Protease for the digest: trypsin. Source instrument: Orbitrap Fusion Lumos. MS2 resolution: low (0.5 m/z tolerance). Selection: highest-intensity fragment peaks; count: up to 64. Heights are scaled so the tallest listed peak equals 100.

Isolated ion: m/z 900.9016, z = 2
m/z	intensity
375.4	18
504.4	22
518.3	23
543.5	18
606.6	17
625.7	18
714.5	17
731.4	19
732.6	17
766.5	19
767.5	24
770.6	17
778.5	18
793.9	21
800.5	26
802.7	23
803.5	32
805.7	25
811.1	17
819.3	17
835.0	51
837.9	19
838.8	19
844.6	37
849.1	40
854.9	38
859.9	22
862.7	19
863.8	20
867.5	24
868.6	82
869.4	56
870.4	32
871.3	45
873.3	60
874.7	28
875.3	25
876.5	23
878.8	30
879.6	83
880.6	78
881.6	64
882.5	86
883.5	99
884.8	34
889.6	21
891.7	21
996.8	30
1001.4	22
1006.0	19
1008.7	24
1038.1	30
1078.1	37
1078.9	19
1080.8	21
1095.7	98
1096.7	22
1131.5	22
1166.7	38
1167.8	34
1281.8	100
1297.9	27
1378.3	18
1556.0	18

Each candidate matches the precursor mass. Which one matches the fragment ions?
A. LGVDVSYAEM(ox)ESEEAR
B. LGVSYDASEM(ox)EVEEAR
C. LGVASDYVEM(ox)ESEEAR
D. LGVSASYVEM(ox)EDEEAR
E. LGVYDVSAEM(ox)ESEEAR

B.

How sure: 99%
Peak identities: y3+ 375.4; y4+ 504.4; y7+ 879.6; y8+ 1008.7; y9+ 1095.7; y10+ 1166.7; y11+ 1281.8; y13++ 766.5; y15++ 844.6; b12+ 1297.9; b14+ 1556.0; y9+ iso1 1096.7; y10+ iso1 1167.8